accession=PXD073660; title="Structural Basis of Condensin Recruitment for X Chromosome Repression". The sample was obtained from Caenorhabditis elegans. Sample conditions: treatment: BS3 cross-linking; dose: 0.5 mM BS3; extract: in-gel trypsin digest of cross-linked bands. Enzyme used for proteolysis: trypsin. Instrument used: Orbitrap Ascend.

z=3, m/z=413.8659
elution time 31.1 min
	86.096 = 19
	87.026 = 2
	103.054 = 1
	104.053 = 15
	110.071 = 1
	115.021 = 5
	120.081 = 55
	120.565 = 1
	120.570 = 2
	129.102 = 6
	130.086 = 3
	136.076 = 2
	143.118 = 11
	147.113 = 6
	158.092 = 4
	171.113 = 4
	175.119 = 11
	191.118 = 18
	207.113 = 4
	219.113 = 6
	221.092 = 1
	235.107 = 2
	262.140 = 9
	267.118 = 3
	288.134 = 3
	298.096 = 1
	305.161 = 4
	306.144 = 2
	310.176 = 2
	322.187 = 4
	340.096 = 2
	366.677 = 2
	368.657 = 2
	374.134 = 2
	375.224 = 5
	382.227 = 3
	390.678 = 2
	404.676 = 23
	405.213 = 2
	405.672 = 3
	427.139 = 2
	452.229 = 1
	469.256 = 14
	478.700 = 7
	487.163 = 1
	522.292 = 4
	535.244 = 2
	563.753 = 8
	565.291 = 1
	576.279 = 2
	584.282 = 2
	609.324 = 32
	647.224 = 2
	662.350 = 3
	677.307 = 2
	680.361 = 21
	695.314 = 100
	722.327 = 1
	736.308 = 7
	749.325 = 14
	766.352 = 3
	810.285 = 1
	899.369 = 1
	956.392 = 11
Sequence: unassigned
Measured neutral mass: 1238.576 Da